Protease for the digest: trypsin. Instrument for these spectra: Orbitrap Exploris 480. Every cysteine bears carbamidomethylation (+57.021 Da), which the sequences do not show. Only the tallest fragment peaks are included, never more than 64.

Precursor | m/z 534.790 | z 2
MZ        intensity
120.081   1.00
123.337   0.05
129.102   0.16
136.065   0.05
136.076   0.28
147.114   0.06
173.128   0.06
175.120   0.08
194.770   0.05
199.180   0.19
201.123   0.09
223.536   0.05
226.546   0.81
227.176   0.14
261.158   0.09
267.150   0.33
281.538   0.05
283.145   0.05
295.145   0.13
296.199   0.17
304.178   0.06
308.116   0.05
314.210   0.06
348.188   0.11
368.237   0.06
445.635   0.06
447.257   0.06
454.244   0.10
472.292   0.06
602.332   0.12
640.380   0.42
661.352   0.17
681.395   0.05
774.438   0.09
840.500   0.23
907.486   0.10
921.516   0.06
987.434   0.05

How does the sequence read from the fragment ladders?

A precursor at m/z 534.790 with charge 2+ means a neutral mass of 1067.565 Da.

The y series is read from the C-terminus and starts from water plus a proton (19.018):
y1 147.114: +128.096 = K
y2 261.158: +114.044 = N
y3 348.188: +87.030 = S
y4 447.257: +99.069 = V
y6 661.352: +214.095 = possibly D + V (order not shown)
y7 774.438: +113.086 = L/I
y8 921.516: +147.078 = F
From: last y ion; to: whole peptide (MH+); difference: 147.06 = F

Result: FFL<214.095>VSNK, incomplete where a mass is shown. Leu and Ile weigh the same, so both are written L.

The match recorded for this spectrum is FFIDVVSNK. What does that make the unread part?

214.095 Da is DV, whose residues add up to 214.095.
The peptide's calculated mass is 1067.565 Da.

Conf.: confident
Assigned peaks:
120.08	F immonium
267.15	a2
661.35	y6
129.10	y1-H2O
295.15	b2
348.19	y3
774.44	y7
261.16	y2
147.11	y1
921.52	y8
447.26	y4